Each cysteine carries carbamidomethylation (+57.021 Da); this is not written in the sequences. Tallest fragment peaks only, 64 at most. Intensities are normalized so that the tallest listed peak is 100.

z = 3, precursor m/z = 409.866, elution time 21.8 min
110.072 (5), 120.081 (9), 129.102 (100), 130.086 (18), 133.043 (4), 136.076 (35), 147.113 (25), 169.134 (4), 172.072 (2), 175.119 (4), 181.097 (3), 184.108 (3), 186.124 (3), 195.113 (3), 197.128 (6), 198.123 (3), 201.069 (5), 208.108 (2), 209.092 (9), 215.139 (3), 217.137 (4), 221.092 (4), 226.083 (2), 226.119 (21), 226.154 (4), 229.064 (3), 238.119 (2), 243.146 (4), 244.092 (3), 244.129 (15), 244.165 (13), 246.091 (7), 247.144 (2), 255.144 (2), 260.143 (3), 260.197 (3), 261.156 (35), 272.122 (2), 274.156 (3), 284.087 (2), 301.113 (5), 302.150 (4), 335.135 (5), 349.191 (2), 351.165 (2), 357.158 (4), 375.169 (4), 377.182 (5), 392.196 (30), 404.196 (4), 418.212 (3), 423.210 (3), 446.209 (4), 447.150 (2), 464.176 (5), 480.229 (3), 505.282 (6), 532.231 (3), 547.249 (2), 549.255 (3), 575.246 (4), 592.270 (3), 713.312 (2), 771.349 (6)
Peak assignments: 147.113 y1 +K; 261.156 y2 +N; 392.196 y3 +M; 505.282 y4 +I; 260.143 b2 +MK; 423.210 b3 +Y; 480.229 b4 +G; 129.102 y1-18; 130.086 y1-17; 243.146 y2-18; 244.129 y2-17; 375.169 y3-17; 404.196 p-17^3; 301.113 int GNE; 335.135 int YGN; 464.176 int YGNE; 136.076 imm Y
Interpretation: MKYGNEIMNK
Match confidence: high, 99%
Also possible: -
Elemental formula: C52H86N14O16S2
Theoretical neutral mass: 1226.5788 Da
Intensity explained: 61%
Bonds covered: 7 of 9
Measured neutral mass: 1226.576 Da

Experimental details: Conditions of this sample: run type: standard. Which fragmentation method? HCD. The peptides are synthetic standards.